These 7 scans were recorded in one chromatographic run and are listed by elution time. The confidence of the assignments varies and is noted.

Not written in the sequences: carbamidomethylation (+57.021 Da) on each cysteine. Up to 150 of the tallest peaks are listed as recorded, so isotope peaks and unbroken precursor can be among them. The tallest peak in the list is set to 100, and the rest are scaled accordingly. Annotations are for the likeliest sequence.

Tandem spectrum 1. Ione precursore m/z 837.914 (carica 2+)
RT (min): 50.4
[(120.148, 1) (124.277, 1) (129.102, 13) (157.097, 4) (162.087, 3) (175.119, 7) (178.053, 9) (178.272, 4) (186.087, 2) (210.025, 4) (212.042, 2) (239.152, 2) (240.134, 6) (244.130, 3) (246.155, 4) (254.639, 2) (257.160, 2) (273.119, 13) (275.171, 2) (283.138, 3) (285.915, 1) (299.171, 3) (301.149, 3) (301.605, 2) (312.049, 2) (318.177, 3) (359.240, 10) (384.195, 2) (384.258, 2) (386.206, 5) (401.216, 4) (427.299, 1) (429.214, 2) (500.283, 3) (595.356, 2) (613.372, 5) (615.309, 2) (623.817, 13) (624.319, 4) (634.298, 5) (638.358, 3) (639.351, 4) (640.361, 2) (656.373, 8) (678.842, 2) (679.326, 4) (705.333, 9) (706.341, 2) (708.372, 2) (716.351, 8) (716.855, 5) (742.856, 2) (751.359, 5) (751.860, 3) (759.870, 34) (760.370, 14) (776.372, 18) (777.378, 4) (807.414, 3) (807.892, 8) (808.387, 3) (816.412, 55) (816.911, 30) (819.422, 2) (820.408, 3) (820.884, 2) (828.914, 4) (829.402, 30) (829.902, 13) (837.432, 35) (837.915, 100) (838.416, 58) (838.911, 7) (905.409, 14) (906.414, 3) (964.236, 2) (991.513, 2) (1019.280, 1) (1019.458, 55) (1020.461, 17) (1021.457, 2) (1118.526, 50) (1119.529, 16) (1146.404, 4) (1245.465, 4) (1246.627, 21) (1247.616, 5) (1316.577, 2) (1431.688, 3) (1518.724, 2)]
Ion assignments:
175.12	y1
246.16	y2
359.24	y3
634.30	y5
705.33	y6
776.37	y7
905.41	y8
1019.46	y9
1118.53	y10
1246.63	y11
623.82	y11^2+
1431.69	y13
716.35	y13^2+
1518.72	y14
759.87	y14^2+
157.10	b1
244.13	b2
301.15	b3
429.21	b4
656.37	b6
1316.58	b12
615.31	y11-NH3^2+
678.84	y12-H2O^2+
679.33	y12-NH3^2+
751.36	y14-NH3^2+
283.14	b3-H2O
638.36	b6-H2O
639.35	b6-NH3
129.10	a1
401.22	a4
828.91	prec-H2O^2+
829.40	prec-NH3^2+
837.92	prec^2+
186.09	GQ internal
257.16	QK internal
273.12	SGQ internal
624.32	y11^2+ M+1
706.34	y6 M+1
716.86	y13^2+ M+1
751.86	y14-NH3^2+ M+1
760.37	y14^2+ M+1
777.38	y7 M+1
829.90	prec-NH3^2+ M+1
838.42	prec^2+ M+1
838.91	prec^2+ M+2
906.41	y8 M+1
1020.46	y9 M+1
1021.46	y9 M+2
1119.53	y10 M+1
What it could be:
* [Carbamyl]-ISGQKVNEAACDIAR	probable, 85%

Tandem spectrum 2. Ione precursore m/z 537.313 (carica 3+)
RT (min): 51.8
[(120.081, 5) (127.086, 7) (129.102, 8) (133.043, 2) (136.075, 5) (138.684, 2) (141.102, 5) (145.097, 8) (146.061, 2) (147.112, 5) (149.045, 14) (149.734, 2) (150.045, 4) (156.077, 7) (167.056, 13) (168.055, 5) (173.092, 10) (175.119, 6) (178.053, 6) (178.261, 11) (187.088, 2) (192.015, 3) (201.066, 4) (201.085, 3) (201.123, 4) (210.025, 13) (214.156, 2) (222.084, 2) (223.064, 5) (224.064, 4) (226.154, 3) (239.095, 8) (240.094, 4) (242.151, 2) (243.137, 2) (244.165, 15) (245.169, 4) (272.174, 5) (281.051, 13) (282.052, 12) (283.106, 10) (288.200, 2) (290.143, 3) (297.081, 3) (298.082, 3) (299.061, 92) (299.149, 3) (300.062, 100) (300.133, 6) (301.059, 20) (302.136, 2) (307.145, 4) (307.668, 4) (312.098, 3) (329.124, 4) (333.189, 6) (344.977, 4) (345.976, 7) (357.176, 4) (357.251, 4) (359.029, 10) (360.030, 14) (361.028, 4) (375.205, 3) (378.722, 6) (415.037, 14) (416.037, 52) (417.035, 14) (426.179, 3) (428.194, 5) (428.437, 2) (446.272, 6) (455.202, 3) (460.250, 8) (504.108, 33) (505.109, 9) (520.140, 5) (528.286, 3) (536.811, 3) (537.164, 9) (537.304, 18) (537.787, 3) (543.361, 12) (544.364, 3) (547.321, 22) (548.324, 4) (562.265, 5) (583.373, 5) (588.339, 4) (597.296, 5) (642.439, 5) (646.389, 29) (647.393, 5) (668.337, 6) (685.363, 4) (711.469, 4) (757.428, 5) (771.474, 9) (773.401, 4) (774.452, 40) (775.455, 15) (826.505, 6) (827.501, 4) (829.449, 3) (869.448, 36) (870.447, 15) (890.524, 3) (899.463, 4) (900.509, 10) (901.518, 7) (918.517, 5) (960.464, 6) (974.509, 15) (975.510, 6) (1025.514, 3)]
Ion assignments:
147.11	y1
244.17	y2
357.25	y3
711.47	y6
826.51	y7
307.67	b5^2+
685.36	b6
899.46	b8
129.10	y1-H2O
226.15	y2-H2O
597.30	b5-NH3
299.15	b5-NH3^2+
668.34	b6-NH3
245.17	y2 M+1
827.50	y7 M+1
What it could be:
* K[Carbamyl]ADQKAVDLQILPK	outside chance, 20%
* KADQK[Carbamyl]AVDLQILPK	outside chance, 15%

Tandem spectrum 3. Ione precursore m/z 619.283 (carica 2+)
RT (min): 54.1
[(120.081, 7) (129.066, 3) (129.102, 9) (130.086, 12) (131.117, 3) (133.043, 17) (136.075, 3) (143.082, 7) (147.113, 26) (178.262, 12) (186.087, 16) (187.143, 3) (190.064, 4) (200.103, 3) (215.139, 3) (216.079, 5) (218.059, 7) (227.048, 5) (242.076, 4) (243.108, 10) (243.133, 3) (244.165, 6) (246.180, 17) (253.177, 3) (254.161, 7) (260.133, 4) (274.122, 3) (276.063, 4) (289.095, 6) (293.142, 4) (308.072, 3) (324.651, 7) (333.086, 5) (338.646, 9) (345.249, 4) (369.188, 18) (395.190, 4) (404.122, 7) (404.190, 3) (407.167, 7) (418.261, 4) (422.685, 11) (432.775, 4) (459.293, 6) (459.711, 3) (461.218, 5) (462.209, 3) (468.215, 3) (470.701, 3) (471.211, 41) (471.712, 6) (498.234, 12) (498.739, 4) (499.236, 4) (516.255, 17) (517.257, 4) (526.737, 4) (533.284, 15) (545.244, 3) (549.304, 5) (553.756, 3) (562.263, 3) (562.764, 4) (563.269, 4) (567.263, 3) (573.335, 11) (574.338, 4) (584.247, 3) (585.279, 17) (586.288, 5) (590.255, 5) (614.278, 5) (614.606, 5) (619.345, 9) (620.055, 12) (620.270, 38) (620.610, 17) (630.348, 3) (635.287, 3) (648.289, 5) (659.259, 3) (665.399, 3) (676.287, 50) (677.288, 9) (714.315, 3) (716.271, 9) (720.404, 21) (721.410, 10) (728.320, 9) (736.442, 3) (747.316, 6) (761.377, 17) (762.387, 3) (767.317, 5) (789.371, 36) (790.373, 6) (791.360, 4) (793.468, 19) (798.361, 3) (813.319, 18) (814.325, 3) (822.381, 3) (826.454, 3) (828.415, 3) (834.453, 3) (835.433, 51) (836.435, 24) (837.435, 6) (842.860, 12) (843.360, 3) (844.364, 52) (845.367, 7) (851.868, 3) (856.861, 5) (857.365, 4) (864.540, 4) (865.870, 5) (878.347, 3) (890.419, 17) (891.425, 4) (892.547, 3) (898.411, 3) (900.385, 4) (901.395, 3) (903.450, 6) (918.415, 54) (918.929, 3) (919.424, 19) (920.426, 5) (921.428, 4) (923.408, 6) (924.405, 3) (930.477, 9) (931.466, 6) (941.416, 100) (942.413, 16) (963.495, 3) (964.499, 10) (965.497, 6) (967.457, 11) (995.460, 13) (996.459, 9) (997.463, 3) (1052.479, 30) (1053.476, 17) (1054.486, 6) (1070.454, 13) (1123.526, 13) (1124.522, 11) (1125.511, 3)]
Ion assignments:
147.11	y1
246.18	y2
345.25	y3
459.29	y4
573.34	y5
720.40	y6
835.43	y7
995.46	y8
498.23	y8^2+
1052.48	y9
526.74	y9^2+
1123.53	y10
562.26	y10^2+
186.09	b2
243.11	b3
129.10	y1-H2O
130.09	y1-NH3
553.76	y10-NH3^2+
289.10	AGC internal
333.09	GCD internal
404.12	AGCD internal
120.08	F immonium
133.04	C(cam) immonium
498.74	y8^2+ M+1
499.24	y8^2+ M+2
562.76	y10^2+ M+1
563.27	y10^2+ M+2
574.34	y5 M+1
721.41	y6 M+1
836.44	y7 M+1
837.44	y7 M+2
996.46	y8 M+1
997.46	y8 M+2
1053.48	y9 M+1
1054.49	y9 M+2
1124.52	y10 M+1
What it could be:
* [Carbamyl]-AAGCDFNNVVK	favoured, 80%

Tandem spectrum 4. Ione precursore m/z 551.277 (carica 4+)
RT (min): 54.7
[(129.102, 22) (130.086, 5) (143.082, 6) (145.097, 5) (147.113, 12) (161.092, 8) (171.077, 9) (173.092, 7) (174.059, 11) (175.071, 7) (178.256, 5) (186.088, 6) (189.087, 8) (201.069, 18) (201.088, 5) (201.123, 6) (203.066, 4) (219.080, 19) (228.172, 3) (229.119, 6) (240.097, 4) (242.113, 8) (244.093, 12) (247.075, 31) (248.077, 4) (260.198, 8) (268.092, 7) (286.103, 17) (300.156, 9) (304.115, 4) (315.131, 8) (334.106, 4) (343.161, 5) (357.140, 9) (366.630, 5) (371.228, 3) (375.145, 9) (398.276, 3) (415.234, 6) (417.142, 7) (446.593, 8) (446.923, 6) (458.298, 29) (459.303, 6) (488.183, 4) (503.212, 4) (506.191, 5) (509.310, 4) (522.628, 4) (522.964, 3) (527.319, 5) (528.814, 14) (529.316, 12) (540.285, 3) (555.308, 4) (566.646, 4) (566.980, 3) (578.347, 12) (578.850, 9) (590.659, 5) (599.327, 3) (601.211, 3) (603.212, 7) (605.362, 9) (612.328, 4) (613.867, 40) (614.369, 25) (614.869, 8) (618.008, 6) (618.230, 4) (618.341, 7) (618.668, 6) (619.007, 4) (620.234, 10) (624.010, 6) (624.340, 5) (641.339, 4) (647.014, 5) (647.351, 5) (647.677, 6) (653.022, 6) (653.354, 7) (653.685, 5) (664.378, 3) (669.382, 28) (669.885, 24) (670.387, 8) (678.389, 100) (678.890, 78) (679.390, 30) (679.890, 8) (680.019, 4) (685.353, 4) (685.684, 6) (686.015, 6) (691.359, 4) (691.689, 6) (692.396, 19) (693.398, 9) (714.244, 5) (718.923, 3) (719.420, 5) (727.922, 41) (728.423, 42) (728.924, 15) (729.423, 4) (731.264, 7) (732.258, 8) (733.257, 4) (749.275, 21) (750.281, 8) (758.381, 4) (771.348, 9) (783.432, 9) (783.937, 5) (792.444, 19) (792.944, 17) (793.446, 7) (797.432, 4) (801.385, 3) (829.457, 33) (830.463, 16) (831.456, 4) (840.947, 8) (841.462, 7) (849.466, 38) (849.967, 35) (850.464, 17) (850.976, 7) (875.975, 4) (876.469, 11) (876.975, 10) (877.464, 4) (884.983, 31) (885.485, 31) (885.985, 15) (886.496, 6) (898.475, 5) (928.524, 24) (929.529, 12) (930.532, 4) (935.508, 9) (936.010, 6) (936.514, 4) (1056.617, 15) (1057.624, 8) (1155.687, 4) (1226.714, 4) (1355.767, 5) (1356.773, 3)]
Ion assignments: -
What it could be: unassigned

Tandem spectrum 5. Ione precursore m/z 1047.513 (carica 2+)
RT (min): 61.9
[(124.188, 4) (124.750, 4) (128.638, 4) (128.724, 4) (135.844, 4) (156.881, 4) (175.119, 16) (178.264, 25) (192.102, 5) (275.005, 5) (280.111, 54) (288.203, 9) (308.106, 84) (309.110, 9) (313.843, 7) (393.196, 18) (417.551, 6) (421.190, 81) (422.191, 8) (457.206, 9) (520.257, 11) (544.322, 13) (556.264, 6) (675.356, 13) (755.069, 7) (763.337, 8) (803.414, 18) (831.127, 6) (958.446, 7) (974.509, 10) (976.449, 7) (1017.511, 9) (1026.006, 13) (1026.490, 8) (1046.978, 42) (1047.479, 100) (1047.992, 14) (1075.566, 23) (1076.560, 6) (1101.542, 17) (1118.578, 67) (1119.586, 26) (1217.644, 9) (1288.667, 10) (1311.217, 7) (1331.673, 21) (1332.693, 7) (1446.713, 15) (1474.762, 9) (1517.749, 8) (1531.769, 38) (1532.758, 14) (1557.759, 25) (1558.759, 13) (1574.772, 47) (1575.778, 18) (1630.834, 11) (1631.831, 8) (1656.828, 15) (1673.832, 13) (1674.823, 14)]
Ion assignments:
175.12	y1
288.20	y2
544.32	y4
675.36	y5
803.41	y6
974.51	y7
1118.58	y9
1217.64	y10
1331.67	y11
1446.71	y12
1517.75	y13
1574.77	y14
1673.83	y15
308.11	b2
421.19	b3
520.26	b4
763.34	b7
976.45	b9
1101.54	y9-NH3
1557.76	y14-NH3
1656.83	y15-NH3
958.45	b9-H2O
280.11	a2
393.20	a3
309.11	b2 M+1
422.19	b3 M+1
1119.59	y9 M+1
1558.76	y14-NH3 M+1
1575.78	y14 M+1
1674.82	y15 M+1
What it could be:
* CFIVGADNVGSK[Carbamyl]QMQQIR	probable, 90%

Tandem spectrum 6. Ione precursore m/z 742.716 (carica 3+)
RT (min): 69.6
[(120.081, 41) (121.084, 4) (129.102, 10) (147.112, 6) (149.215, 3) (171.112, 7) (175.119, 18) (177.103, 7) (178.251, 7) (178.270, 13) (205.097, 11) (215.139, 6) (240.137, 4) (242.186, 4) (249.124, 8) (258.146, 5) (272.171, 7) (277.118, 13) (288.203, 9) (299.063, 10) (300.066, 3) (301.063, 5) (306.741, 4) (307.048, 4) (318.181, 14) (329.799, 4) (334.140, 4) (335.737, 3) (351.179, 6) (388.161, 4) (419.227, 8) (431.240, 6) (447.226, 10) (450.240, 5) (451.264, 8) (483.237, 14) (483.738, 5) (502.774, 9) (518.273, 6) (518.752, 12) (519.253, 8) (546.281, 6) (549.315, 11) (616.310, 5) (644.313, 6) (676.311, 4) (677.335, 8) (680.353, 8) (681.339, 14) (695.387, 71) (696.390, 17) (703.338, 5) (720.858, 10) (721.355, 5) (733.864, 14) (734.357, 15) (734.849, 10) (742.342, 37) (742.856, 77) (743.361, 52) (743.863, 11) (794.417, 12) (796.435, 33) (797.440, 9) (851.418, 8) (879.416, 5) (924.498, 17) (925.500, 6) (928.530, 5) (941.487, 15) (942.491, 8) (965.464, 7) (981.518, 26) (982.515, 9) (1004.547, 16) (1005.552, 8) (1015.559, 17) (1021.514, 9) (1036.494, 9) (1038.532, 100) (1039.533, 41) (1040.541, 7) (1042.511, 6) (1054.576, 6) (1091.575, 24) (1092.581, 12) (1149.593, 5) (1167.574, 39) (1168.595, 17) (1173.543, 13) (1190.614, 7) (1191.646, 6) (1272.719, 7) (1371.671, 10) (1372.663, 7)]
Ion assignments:
147.11	y1
1004.55	y8
502.77	y8^2+
1091.58	y9
546.28	y9^2+
351.18	b3
450.24	b4
549.32	b5
680.35	b6
851.42	b8
965.46	b9
483.24	b9^2+
1036.49	b10
518.75	b10^2+
258.15	y2-H2O
129.10	a1
483.74	b9^2+ M+1
519.25	b10^2+ M+1
1005.55	y8 M+1
1092.58	y9 M+1
What it could be:
* [Carbamyl]-LGHVVMGNNAVSPYQQVIEK	uncertain, 55%

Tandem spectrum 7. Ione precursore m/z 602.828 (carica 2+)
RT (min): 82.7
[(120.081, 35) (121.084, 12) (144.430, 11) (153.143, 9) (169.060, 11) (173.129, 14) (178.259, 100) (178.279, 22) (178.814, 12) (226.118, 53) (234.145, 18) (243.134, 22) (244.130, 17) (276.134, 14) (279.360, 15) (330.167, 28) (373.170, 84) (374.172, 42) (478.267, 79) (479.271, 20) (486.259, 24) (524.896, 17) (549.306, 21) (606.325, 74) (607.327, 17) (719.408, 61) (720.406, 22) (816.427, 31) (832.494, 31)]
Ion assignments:
234.15	y2
478.27	y4
549.31	y5
606.33	y6
719.41	y7
832.49	y8
244.13	b2
373.17	b3
486.26	b4
226.12	b2-H2O
243.13	LE internal
120.08	F immonium
374.17	b3 M+1
479.27	y4 M+1
607.33	y6 M+1
720.41	y7 M+1
What it could be:
* [Carbamyl]-SLEIIGAPFSK	probable, 90%

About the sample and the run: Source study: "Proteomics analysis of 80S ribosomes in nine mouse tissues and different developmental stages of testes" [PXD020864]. This sample is of Mus musculus origin. Recorded for this sample: material: liver; time: adult; extract: 80S ribosome (monosome) proteins. The protease here was trypsin. Mass spectrometer Orbitrap Fusion Lumos, fragmentation HCD.